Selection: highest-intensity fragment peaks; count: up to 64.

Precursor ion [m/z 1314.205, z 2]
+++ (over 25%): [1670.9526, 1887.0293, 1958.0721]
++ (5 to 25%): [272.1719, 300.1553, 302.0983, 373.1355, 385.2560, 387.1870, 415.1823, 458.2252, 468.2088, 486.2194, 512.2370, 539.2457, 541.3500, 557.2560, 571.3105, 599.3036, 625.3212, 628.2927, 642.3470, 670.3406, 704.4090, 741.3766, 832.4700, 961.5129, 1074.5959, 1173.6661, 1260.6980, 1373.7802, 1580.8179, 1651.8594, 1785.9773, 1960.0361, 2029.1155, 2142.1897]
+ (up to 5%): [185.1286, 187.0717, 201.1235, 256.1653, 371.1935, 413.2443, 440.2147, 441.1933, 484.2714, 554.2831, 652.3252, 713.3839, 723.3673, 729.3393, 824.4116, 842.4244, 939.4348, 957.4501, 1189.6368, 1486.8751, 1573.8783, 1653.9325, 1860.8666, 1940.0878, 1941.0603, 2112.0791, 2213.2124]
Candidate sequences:
#1 GEDIALAATDPSLLSVLEQYGVLPR [0.99]
Calculated monoisotopic mass: 2626.3854 Da; Matched intensity: 81%; Protein match: Phosphatidylglycerol--prolipoprotein diacylglyceryl transferase (lgt, Q7N8U5); Position in protein: 171-195; Neutral mass: 2626.395 Da
Ions assigned: y2+ 272.1719, y3+ 385.2560, y5+ 541.3500, y6+ 704.4090, y7+ 832.4700, y8+ 961.5129, y9+ 1074.5959, y10+ 1173.6661, y11+ 1260.6980, y12+ 1373.7802, y13+ 1486.8751, y15+ 1670.9526, y16+ 1785.9773, y17+ 1887.0293, y18+ 1958.0721, y19+ 2029.1155, y20+ 2142.1897, y21+ 2213.2124, b2+ 187.0717, b3+ 302.0983, b4+ 415.1823, b5+ 486.2194, b6+ 599.3036, b7+ 670.3406, b8+ 741.3766, b9+ 842.4244, b10+ 957.4501, y15-NH3+ 1653.9325, b5-H2O+ 468.2088, b7-H2O+ 652.3252, b8-H2O+ 723.3673, b9-H2O+ 824.4116, b10-H2O+ 939.4348, a4+ 387.1870, a5+ 458.2252, a6+ 571.3105, a7+ 642.3470, a8+ 713.3839, int IA 185.1286, int SL 201.1235, int ALA 256.1653, int DIA 300.1553, int LEQ 371.1935, int DIAL 413.2443

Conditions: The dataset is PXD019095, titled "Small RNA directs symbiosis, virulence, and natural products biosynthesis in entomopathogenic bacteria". The sample was obtained from Photorhabdus laumondii. The proteins underwent trypsin digestion. Measured on Q Exactive.